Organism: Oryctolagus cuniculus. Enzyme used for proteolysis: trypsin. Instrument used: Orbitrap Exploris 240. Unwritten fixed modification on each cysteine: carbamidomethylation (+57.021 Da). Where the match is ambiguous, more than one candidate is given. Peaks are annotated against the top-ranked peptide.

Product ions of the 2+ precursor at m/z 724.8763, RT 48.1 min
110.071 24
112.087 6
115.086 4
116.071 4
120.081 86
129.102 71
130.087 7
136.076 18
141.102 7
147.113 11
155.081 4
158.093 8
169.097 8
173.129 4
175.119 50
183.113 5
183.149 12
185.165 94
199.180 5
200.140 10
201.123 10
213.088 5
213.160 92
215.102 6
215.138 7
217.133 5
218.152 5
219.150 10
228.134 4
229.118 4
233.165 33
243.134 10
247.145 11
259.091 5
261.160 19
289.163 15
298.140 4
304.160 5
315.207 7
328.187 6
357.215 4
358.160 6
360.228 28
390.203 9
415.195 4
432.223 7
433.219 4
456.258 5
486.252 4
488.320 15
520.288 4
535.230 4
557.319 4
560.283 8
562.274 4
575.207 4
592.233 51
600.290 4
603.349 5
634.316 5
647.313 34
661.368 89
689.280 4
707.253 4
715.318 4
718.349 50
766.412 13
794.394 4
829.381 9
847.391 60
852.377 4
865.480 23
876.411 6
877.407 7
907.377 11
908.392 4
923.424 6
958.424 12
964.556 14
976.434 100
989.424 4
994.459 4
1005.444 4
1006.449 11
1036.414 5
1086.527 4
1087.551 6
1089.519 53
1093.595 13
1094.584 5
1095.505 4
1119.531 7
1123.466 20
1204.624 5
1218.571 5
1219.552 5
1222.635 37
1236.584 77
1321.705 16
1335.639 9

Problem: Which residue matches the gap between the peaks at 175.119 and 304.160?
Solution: Observed difference: 129.041. Matching residue: glutamate (E). Residue mass: 129.043.

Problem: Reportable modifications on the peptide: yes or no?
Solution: No.

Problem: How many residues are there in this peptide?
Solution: Number of residues: 12.

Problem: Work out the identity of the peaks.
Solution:
| m/z | ion |
|---|---|
| 175.119 | y1+ +R |
| 304.160 | y2+ +E |
| 432.223 | y3+ +Q |
| 560.283 | y4+ +Q |
| 647.313 | y5+ +S |
| 718.349 | y6+ +A |
| 847.391 | y7+ +E |
| 976.434 | y8+ +E |
| 1089.519 | y9+ +L |
| 1236.584 | y10+ +F |
| 213.160 | b2+ +IV |
| 360.228 | b3+ +F |
| 158.093 | y1-NH3+ |
| 415.195 | y3-NH3+ |
| 829.381 | y7-H2O+ |
| 958.424 | y8-H2O+ |
| 1218.571 | y10-H2O+ |
| 1219.552 | y10-NH3+ |
| 185.165 | a2+ |
| 215.138 | LE-CO internal |
| 219.150 | VF-CO internal |
| 233.165 | FL-CO internal |
| 243.134 | LE internal |
| 247.145 | VF internal |
| 259.091 | EE internal |
| 261.160 | FL internal |
| 390.203 | FLE internal |
| 112.087 | R-NH3 immonium |
| 120.081 | F immonium |

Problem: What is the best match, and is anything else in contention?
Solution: IVFLEEASQQER (0.99)
Likely co-fragmented peptide: KVEEVVYDLSIR [z=2] - b3+ 357.215, y4+ 488.320, y5+ 603.349, y6+ 766.412, y7+ 865.480, y9+ 1093.595, y10+ 1222.635, y11+ 1321.705